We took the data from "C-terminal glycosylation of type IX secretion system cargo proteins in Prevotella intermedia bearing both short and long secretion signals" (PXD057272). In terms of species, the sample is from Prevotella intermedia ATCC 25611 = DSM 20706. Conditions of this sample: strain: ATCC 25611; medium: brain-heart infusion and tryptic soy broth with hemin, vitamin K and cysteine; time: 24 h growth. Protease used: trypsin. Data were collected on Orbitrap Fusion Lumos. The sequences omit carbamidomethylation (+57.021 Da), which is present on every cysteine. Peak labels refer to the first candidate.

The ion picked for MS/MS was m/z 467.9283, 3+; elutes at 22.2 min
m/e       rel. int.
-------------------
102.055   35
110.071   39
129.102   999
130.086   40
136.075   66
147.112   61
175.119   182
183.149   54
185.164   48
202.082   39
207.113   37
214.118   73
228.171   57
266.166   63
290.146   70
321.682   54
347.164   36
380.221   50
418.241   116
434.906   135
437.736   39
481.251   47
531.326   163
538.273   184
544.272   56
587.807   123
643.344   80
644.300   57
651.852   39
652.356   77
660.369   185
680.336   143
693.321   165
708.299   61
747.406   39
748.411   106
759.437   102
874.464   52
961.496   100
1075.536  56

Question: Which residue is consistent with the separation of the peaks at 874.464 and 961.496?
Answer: The observed gap, 87.032, agrees with the residue mass of serine (S), 87.032.

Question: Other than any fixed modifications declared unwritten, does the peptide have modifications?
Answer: No, none.

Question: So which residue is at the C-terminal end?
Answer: Arginine, written R.

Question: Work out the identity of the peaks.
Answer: y1 +R at 175.119, y2 +D at 290.146, y3 +K at 418.241, y4 +L at 531.326, y4++ at 266.166, y5 +E at 660.369, y6 +V at 759.437, y6++ at 380.221, y7 +D at 874.464, y7++ at 437.736, y8 +S at 961.496, y8++ at 481.251, y9 +N at 1075.536, y9++ at 538.273, y10++ +V at 587.807, y11++ +K at 651.852, y11+++ at 434.906, b2 +VK at 228.171, b6 at 643.344, y5-H2O++ at 321.682, internal NS at 202.082, internal VN at 214.118, Imm-E at 102.055

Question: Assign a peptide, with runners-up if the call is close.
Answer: VKVNSDVELKDR
Estimated confidence: 0.99